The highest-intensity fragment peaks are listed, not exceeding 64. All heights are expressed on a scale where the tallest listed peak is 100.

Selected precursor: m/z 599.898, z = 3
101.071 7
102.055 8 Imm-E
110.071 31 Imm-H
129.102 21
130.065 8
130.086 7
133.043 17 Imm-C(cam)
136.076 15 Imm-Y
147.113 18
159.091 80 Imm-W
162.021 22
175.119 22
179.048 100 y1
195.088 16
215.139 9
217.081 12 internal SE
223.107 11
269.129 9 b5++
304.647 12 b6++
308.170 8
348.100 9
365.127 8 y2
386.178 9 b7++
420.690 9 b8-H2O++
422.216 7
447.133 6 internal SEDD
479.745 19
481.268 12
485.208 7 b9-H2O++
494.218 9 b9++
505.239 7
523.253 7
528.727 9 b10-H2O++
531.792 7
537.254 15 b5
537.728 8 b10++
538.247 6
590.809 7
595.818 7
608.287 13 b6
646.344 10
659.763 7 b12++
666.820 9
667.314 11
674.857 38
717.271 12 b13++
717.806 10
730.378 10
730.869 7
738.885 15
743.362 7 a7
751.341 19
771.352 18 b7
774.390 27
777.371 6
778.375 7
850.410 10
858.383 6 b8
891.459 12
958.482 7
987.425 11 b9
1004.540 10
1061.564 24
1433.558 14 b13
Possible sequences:
1) RGAHDAYSESEDDWC[Carbamidomethyl] (prob. 99%)
Modifications: carbamidomethylation on C15 | Calculated mass: 1796.6696 Da | Backbone bonds with an ion: 9 of 14 | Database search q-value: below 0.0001 | Neutral mass: 1796.672 Da | Residues the ladder does not order: R1-D5, E11-D12

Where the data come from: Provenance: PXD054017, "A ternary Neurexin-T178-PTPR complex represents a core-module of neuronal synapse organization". The study's record names Mus musculus and Rattus norvegicus. Sample conditions: material: brain membrane fraction; treatment: none (input membranes); method: Q Exactive HF-X, HCD top25. Digest: trypsin. Peptides were fragmented with HCD.